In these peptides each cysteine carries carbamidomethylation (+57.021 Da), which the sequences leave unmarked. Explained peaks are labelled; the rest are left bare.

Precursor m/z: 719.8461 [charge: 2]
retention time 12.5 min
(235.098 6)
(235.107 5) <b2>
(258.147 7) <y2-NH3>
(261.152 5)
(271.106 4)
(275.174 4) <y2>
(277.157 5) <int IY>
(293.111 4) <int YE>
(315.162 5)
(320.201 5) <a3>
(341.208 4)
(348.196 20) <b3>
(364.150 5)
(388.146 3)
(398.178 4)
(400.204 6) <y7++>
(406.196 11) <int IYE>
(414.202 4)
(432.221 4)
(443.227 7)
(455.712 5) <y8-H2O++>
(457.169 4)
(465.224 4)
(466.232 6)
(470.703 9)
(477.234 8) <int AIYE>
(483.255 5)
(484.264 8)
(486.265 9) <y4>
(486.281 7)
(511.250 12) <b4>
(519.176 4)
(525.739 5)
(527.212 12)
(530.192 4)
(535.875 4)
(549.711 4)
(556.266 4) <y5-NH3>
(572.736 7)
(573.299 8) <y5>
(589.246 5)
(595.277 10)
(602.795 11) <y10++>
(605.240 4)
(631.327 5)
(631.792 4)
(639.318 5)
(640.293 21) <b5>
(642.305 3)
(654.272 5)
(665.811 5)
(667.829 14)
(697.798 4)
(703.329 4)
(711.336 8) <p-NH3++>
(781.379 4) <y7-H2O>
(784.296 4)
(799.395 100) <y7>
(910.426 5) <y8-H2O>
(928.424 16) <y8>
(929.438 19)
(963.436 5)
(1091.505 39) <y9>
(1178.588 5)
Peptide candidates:
  YAIYEPESPNQK (99%)
Monoisotopic mass: 1437.6776 Da
Share of listed intensity explained: 58%
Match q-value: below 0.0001
Protein: GTP-binding protein RHO5 (RHO5, P53879)
Residues: 216-227
Neutral mass: 1437.678 Da
Order not fixed by the main ion series: Y1-A2, P6-E7, P9-N10, Q11-K12

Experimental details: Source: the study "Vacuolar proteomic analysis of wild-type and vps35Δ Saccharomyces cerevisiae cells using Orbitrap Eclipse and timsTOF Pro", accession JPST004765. The sample material stems from Saccharomyces cerevisiae. The sample: strain: BY4741; material: isolated vacuoles; genotype: wild type; time: stationary phase. The digesting enzyme was trypsin.